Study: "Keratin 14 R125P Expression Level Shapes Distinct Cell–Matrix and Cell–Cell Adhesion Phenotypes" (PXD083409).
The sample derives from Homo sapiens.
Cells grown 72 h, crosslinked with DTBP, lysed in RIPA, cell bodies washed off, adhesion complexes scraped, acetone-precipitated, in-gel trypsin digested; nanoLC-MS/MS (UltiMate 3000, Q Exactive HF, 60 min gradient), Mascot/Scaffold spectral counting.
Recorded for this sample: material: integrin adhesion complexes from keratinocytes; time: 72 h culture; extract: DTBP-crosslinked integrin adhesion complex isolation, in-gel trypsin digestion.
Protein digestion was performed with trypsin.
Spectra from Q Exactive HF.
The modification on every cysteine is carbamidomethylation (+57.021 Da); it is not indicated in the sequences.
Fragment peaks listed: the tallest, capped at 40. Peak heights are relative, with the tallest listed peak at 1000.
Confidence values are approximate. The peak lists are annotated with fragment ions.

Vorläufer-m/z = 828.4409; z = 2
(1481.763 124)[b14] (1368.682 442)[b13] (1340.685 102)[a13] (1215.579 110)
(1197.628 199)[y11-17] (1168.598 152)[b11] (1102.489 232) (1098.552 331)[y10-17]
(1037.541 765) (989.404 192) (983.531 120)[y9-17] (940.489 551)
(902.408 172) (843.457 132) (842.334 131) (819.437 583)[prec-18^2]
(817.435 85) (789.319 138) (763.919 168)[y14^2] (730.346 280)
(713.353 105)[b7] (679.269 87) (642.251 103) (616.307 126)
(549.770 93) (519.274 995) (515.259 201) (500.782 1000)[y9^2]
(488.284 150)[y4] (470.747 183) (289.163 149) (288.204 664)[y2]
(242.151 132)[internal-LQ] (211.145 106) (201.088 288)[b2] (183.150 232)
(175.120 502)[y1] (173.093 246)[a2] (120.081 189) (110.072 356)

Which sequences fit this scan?
EALQVDGGRLEAELR
Confidence: 99%